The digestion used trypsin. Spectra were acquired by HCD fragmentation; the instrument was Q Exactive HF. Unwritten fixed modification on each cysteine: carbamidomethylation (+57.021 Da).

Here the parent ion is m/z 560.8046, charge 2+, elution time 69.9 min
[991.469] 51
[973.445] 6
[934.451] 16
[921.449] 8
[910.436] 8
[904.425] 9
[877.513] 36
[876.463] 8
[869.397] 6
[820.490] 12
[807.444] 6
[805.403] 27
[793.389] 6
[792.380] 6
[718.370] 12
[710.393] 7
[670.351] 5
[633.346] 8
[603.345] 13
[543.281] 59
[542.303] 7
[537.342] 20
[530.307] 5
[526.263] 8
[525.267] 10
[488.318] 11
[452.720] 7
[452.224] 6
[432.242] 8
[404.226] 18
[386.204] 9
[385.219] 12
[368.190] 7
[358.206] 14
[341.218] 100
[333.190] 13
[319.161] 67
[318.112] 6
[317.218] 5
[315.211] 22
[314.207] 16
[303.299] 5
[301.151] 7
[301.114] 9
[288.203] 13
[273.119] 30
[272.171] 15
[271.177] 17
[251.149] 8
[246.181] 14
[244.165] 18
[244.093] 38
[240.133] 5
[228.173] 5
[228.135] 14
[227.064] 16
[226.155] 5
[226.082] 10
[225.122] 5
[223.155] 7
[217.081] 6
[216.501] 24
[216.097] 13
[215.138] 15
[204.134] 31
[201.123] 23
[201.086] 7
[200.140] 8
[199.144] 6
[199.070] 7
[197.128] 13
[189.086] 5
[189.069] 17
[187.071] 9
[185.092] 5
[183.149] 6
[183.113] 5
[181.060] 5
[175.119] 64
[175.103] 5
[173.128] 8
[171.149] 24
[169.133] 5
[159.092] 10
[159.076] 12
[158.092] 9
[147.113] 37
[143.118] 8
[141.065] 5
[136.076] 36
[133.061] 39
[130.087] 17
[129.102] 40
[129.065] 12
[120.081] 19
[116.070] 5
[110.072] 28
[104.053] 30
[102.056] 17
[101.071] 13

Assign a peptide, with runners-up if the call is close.
DQGPSVPVPPK, probability 0.99

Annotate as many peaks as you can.
- 341.218: y3
- 129.102: y1-H2O
- 244.093: b2
- 147.113: y1
- 877.513: y9
- 273.119: a3
- 537.342: y5
- 244.165: y2
- 130.087: y1-NH3
- 227.064: b2-NH3
- 101.071: immonium Q
- 216.097: a2
- 820.490: y8
- 226.082: b2-H2O
- 301.114: b3
- 226.155: y2-H2O
Probably co-isolated: MGESDDSILR/2 at m/z 561.76, with y1 175.119, b2 189.069, y2 288.203, b3 318.112, y4 488.318, y5 603.345, y6 718.370, y7 805.403, y8 934.451, y9 991.469